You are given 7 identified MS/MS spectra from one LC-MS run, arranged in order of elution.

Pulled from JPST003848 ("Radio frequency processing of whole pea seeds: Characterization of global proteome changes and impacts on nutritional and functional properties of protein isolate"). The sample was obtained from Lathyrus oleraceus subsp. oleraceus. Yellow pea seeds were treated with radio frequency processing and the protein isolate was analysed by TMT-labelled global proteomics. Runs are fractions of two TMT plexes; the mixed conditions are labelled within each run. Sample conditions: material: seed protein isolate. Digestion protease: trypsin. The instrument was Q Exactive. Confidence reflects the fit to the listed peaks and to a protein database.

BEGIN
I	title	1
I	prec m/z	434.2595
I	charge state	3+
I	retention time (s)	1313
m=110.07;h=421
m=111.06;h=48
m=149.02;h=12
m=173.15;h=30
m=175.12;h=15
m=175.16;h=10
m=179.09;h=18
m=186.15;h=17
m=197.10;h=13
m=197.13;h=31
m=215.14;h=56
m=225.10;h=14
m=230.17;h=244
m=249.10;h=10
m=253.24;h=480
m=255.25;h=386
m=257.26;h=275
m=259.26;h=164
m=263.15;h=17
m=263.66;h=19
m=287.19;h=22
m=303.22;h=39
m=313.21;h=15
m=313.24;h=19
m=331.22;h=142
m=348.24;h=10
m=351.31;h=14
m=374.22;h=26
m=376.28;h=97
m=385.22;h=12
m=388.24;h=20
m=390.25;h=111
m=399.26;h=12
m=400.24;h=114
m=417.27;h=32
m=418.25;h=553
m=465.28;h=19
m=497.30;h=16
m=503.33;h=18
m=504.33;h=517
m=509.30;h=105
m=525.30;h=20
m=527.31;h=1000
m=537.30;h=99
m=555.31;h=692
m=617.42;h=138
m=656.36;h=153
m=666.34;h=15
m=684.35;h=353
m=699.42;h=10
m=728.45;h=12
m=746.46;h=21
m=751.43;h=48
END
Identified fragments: imm. H = 110.07 | internal SH-CO = 197.10 | internal SH = 225.10 | intact tag = 230.17 | a1 = 303.22 | b1 = 331.22 | y1 = 376.28 | a2 = 390.25 | b2-H2O = 400.24 | b2 = 418.25 | y3 = 504.33 | a3 = 527.31 | b3-H2O = 537.30 | b3 = 555.31 | y4 = 617.42 | a4 = 656.36 | b4-H2O = 666.34 | b4 = 684.35 | y5-H2O = 728.45 | y5 = 746.46
Interpretation: (tmt)-TSHEIAGK(tmt)
Certainty: 99%
Modifications: a TMT 6/10/11-plex tag on the N-terminus and a TMT 6/10/11-plex tag on K8 | Theoretical neutral mass: 1299.7552 Da | Backbone bonds with an ion: 6 of 7 | Protein's organism: Pisum sativum | Order not shown by the fragments: A6-G7

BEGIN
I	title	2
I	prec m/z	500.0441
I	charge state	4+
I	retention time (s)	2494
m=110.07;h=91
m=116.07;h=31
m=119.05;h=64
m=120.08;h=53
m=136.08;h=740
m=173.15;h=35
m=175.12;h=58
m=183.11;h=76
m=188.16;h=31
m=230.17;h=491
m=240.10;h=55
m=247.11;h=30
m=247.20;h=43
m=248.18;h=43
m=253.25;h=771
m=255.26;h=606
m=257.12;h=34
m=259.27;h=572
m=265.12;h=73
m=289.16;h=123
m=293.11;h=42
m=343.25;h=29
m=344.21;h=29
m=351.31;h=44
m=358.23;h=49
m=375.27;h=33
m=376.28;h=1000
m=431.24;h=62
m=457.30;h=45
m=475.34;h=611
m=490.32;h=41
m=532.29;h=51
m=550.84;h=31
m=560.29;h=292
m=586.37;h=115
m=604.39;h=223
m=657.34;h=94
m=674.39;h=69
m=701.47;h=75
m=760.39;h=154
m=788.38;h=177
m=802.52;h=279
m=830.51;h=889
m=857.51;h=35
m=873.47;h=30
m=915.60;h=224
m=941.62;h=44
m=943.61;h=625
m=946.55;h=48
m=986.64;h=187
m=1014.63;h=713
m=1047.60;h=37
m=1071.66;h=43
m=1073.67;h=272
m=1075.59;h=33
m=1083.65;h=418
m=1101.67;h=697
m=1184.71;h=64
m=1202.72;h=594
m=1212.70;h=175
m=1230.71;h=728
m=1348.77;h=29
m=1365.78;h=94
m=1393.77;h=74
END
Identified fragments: imm. Y = 136.08 | intact tag = 230.17 | internal EY-CO = 265.12 | internal EY = 293.11 | b1 = 344.21 | y1 = 376.28 | y2 = 475.34 | y3-H2O = 586.37 | y3 = 604.39 | b2 = 701.47 | a3 = 802.52 | b3 = 830.51 | a4 = 915.60 | b4 = 943.61 | a5 = 986.64 | b5 = 1014.63 | a6 = 1073.67 | b6-H2O = 1083.65 | b6 = 1101.67 | a7 = 1202.72 | b7-H2O = 1212.70 | b7 = 1230.71 | a8 = 1365.78 | b8 = 1393.77
Interpretation: (tmt)-NK(tmt)ELASEYEVK(tmt)
Certainty: 99%
Modifications: a TMT 6/10/11-plex tag on the N-terminus, a TMT 6/10/11-plex tag on K2 and a TMT 6/10/11-plex tag on K11 | Theoretical neutral mass: 1996.1449 Da | Backbone bonds with an ion: 10 of 10 | Protein's organism: Pisum sativum | Order not shown by the fragments: none

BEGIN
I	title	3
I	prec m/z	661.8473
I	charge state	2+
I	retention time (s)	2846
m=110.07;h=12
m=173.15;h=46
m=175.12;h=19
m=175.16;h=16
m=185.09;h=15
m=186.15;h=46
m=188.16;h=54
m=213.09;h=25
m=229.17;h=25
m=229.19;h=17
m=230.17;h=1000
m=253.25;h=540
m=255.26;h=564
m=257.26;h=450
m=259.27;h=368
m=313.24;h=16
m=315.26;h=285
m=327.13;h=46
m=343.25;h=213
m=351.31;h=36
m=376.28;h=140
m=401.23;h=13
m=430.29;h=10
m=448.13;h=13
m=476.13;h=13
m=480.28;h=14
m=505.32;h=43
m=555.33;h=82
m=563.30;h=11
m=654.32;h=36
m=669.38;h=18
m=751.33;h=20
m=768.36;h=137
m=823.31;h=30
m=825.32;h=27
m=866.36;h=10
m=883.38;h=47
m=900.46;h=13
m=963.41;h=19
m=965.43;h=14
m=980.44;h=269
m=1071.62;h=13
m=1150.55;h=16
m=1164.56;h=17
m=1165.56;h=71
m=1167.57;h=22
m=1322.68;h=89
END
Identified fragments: intact tag = 230.17 | a1 = 315.26 | internal PDN = 327.13 | b1 = 343.25 | y1 = 376.28 | internal PDNC[+45.9877] = 476.13 | y2 = 505.32 | b3 = 555.33 | y3 = 654.32 | b4 = 669.38 | y4-NH3 = 751.33 | y4 = 768.36 | y5-NH3 = 866.36 | y5 = 883.38 | y6-NH3 = 963.41 | y6 = 980.44 | precursor = 1322.68
Interpretation: [+229.1629]-LPDNC[+45.9877]EK[+229.1629]
Certainty: 90%

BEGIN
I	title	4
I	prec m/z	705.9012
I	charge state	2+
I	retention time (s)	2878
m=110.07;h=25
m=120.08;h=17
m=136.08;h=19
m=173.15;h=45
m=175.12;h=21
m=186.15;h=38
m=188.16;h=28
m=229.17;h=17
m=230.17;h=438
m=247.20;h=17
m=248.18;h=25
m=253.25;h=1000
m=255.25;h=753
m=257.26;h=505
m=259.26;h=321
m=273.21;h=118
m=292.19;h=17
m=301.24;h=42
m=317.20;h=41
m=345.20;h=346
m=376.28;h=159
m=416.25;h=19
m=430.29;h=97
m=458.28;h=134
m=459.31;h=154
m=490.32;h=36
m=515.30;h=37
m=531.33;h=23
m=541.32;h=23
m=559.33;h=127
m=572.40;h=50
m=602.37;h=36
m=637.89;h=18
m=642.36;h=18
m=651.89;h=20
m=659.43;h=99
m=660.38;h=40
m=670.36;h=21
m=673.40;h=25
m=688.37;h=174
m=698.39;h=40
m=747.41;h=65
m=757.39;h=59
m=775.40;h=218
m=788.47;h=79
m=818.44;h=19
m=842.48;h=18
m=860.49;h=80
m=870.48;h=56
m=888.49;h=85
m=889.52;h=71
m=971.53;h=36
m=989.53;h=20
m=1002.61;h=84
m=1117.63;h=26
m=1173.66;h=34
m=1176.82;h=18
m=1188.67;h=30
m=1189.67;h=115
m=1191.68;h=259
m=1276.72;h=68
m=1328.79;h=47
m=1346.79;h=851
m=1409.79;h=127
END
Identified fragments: intact tag = 230.17 | a1 = 317.20 | b1 = 345.20 | y1 = 376.28 | a2 = 430.29 | b2 = 458.28 | y2-CH4SO = 459.31 | a3 = 531.33 | b3-H2O = 541.32 | b3 = 559.33 | y3-CH4SO = 572.40 | y4-CH4SO = 659.43 | a4 = 660.38 | b4-H2O = 670.36 | b4 = 688.37 | a5 = 747.41 | b5-H2O = 757.39 | b5 = 775.40 | y5-CH4SO = 788.47 | a6 = 860.49 | b6-H2O = 870.48 | b6 = 888.49 | y6-CH4SO = 889.52 | b7-CH4SO = 971.53 | y7-CH4SO = 1002.61
Interpretation: (tmt)-DLTESLM(ox)K(tmt)
Certainty: 99%
Modifications: a TMT 6/10/11-plex tag on the N-terminus, oxidation on M7 and a TMT 6/10/11-plex tag on K8 | Theoretical neutral mass: 1409.7842 Da | Backbone bonds with an ion: 7 of 7 | Order not shown by the fragments: none

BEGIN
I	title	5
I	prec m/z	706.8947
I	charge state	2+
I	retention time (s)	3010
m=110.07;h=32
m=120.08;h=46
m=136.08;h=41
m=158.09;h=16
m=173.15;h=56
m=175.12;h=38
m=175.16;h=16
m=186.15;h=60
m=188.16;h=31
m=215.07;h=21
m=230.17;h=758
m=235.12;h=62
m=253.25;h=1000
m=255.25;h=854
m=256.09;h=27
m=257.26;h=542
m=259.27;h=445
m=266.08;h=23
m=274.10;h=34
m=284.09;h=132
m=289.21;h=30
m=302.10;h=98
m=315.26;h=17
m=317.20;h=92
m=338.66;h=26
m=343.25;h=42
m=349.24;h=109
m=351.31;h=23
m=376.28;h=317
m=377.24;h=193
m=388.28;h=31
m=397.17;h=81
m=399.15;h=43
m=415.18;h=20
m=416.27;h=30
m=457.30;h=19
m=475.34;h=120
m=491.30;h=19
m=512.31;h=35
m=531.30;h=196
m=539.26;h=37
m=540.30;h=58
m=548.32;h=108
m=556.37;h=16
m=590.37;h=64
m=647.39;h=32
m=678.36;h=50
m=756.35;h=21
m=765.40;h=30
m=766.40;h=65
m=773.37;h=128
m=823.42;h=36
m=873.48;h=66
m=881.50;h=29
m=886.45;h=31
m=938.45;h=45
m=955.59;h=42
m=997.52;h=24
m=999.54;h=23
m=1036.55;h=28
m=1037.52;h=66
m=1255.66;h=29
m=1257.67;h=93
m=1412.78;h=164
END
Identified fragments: imm. F = 120.08 | imm. Y = 136.08 | intact tag = 230.17 | a1 = 349.24 | y1 = 376.28 | b1 = 377.24 | y2 = 475.34 | a2 = 512.31 | b2 = 540.30 | y3 = 590.37 | b5 = 823.42 | y6 = 873.48 | b6 = 938.45 | y7 = 1036.55 | b7 = 1037.52 | precursor = 1412.78
Interpretation: (tmt)-FYPADDVK(tmt)
Certainty: 95%
Modifications: a TMT 6/10/11-plex tag on the N-terminus and a TMT 6/10/11-plex tag on K8 | Theoretical neutral mass: 1411.7753 Da | Backbone bonds with an ion: 5 of 7 | Order not shown by the fragments: P3-D5

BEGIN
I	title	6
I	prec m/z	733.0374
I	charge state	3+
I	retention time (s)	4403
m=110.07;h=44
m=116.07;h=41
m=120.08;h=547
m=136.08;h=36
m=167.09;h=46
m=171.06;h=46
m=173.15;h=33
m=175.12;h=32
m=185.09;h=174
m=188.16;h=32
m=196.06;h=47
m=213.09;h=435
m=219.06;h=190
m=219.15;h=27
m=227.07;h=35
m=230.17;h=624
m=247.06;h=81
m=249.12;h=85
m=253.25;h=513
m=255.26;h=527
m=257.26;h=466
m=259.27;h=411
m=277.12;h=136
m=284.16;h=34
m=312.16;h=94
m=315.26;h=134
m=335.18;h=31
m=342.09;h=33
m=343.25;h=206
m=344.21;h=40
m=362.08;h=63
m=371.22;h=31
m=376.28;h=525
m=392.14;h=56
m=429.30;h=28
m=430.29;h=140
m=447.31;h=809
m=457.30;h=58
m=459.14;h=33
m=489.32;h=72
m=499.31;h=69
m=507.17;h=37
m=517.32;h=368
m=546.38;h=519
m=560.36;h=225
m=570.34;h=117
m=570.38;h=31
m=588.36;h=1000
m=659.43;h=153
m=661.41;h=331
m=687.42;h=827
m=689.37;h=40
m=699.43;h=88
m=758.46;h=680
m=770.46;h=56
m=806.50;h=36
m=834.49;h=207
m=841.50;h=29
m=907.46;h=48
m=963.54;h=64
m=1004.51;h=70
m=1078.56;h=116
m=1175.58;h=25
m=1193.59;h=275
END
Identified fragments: imm. F = 120.08 | internal DP-CO = 185.09 | internal DP = 213.09 | internal PC[+45.9877]-CO = 219.06 | intact tag = 230.17 | internal PC[+45.9877] = 247.06 | internal FE-CO = 249.12 | internal FE = 277.12 | internal PDV = 312.16 | a1 = 315.26 | b1 = 343.25 | internal DPC[+45.9877] = 362.08 | y5-NH3^2+ = 371.22 | y1 = 376.28 | internal FED = 392.14 | y2-H2O = 429.30 | b2 = 430.29 | y2 = 447.31 | internal DPC[+45.9877]P = 459.14 | a3 = 489.32 | b3-H2O = 499.31 | internal FEDD = 507.17 | b3 = 517.32 | y3 = 546.38 | a4 = 560.36 | b4-H2O = 570.34 | b4 = 588.36 | a5 = 659.43 | y4 = 661.41 | b5 = 687.42 | y5 = 758.46 | a6 = 806.50 | b6 = 834.49 | y6 = 907.46 | b7 = 963.54 | y7 = 1004.51 | b8 = 1078.56 | b9-H2O = 1175.58 | b9 = 1193.59
Interpretation: [+229.1629]-ISSAVFEDDPC[+45.9877]PDVAK[+229.1629]
Certainty: 90%
Protein's organism: Pisum sativum

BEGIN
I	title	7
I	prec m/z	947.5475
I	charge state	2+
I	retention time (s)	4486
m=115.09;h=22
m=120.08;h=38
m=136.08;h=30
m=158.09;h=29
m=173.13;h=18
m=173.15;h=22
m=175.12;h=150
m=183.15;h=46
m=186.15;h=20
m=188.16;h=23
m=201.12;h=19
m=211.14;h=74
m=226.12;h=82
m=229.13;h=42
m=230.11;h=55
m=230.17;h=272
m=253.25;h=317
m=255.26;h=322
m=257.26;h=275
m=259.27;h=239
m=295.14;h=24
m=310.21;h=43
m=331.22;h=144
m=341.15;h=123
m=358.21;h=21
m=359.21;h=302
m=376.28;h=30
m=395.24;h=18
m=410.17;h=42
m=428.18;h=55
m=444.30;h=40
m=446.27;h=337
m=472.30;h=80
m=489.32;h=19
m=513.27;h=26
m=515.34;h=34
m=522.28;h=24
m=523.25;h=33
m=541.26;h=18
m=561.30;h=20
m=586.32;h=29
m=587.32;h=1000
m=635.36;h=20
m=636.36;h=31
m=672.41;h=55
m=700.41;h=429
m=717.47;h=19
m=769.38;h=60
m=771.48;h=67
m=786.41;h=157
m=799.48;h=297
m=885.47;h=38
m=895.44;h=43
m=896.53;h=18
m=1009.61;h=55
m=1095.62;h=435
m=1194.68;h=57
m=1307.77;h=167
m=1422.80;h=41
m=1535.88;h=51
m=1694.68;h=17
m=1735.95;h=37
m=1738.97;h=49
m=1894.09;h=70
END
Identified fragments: y1-NH3 = 158.09 | internal SI-CO = 173.13 | y1 = 175.12 | internal PI-CO = 183.15 | internal SI = 201.12 | internal PI = 211.14 | internal PQ = 226.12 | y2-NH3 = 229.13 | intact tag = 230.17 | internal LVP = 310.21 | a1 = 331.22 | internal PQD = 341.15 | b1 = 359.21 | internal PQDS = 428.18 | a2 = 444.30 | y4 = 446.27 | b2 = 472.30 | internal PQDSI = 541.26 | y5 = 561.30 | b3 = 587.32 | a4 = 672.41 | b4 = 700.41 | y7-NH3 = 769.38 | a5 = 771.48 | y7 = 786.41 | b5 = 799.48 | y8 = 885.47 | b6 = 896.53 | b7 = 1009.61 | y10 = 1095.62 | y11 = 1194.68 | y12 = 1307.77 | y13 = 1422.80 | precursor = 1894.09
Interpretation: (tmt)-ELDLVPIVPQDSIAR
Certainty: 99%
Modifications: a TMT 6/10/11-plex tag on the N-terminus | Theoretical neutral mass: 1893.0774 Da | Backbone bonds with an ion: 11 of 14 | Protein's organism: Pisum sativum | Order not shown by the fragments: P9-Q10, S12-A14